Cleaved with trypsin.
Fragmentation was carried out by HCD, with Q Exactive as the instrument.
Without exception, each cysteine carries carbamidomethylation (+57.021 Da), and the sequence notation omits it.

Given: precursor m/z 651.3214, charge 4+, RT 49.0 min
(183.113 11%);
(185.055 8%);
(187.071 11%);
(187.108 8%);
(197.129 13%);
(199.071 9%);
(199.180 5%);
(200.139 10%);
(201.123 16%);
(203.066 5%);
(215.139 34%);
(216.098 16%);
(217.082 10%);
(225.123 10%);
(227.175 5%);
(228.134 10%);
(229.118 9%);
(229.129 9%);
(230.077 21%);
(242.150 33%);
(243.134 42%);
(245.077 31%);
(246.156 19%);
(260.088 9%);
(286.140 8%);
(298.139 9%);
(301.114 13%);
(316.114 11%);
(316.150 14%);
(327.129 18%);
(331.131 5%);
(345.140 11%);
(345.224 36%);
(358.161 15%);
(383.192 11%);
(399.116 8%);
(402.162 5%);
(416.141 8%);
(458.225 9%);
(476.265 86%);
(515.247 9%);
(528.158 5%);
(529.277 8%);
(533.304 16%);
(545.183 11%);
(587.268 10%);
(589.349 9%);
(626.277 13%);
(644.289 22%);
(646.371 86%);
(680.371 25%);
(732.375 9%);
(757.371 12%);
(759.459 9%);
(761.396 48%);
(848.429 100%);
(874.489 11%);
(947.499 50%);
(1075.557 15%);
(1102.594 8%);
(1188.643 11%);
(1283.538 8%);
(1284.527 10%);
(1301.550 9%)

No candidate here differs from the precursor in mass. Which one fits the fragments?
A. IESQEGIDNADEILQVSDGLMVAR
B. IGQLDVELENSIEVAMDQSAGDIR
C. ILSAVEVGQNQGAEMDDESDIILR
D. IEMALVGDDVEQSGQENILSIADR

Chosen: A (IESQEGIDNADEILQVSDGLMVAR).

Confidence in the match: near certain
Peak annotations: 185.055 = int. SD-H2O, 187.071 = int. EG, 187.108 = int. VS, 199.071 = int. ES-H2O, 199.180 = int. IL-CO, 200.139 = int. QV-CO, 201.123 = int. ID-CO, 203.066 = int. SD, 215.139 = a2, 216.098 = int. SQ, 217.082 = int. ES, 225.123 = b2-H2O, 227.175 = int. IL, 228.134 = int. QV, 229.118 = int. ID, 229.129 = y2-NH3, 230.077 = int. DN, 242.150 = int. LQ, 243.134 = b2, 245.077 = int. DE, 246.156 = y2, 260.088 = int. SDG, 286.140 = int. GID, 301.114 = int. DNA, 316.114 = int. ADE, 327.129 = int. ESQ-H2O, 345.140 = int. ESQ, 345.224 = y3, 358.161 = int. DEI, 402.162 = int. SQEG, 416.141 = int. DNAD, 458.225 = b4, 476.265 = y4, 529.277 = y10-H2O^2+, 587.268 = b5, 589.349 = y5, 626.277 = b6-H2O, 644.289 = b6, 646.371 = y6, 757.371 = b7, 761.396 = y7, 848.429 = y8, 947.499 = y9, 1075.557 = y10, 1188.643 = y11, 1283.538 = b12-H2O, 1284.527 = b12-NH3, 1301.550 = b12